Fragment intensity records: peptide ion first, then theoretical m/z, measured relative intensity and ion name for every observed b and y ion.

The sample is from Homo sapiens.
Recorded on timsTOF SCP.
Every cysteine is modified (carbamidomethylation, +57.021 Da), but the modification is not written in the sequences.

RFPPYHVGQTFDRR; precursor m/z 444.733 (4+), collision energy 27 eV
297.161   4299 [y4++];
304.177   10000 [b2];
331.176   2048 [b5++];
331.220   4641 [y2];
347.685   3447 [y5++];
399.706   4436 [b6++];
401.230   4299 [b3];
411.714   2355 [y6++];
440.225   4402 [y7++];
446.247   5459 [y3];
449.240   4641 [b7++];
489.759   6621 [y8++];
498.282   2083 [b4];
558.289   4983 [y9++];
593.315   3345 [y4];
639.821   3687 [y10++];
661.346   3481 [b5];
688.347   5083 [y11++];
694.363   2491 [y5];
723.352   3379 [b12++];
798.405   1024 [b6];
822.422   3652 [y6];
879.443   1467 [y7];
978.512   1672 [y8]

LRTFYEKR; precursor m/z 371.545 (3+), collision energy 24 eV
270.192   4766 [b2];
298.164   6553 [y4++];
303.214   7363 [y2];
371.240   3533 [b3];
371.698   9487 [y5++];
432.257   10000 [y3];
500.272   4680 [y7++];
518.309   8042 [b4];
595.320   2468 [y4];
681.372   1660 [b5];
742.388   3276 [y5];
810.414   2340 [b6]

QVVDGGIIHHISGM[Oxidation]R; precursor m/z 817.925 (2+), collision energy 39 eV
228.134   4846 [b2];
327.203   10000 [b3];
442.230   2991 [b4];
499.251   4021 [b5];
669.357   5669 [b7];
782.441   3557 [b8];
1308.648   4639 [y12];
1407.716   4175 [y13]

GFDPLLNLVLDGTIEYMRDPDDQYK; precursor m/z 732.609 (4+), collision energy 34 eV
438.235   9116 [y3];
530.261   8530 [b5];
757.388   4019 [b7];
765.341   9609 [y6];
837.377   10000 [y13++];
865.888   5586 [y14++];
870.472   6079 [b8];
923.402   8037 [y15++];
979.944   8433 [y16++]

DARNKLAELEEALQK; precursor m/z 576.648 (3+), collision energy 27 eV
349.701   7861 [b6++];
449.741   8628 [b8++];
457.215   6641 [b4];
459.293   6948 [y4];
585.310   6108 [b5];
588.335   3665 [y5];
670.844   10000 [b12++];
698.394   2290 [b6];
717.378   5498 [y6];
959.504   1450 [y8];
1030.542   6108 [y9]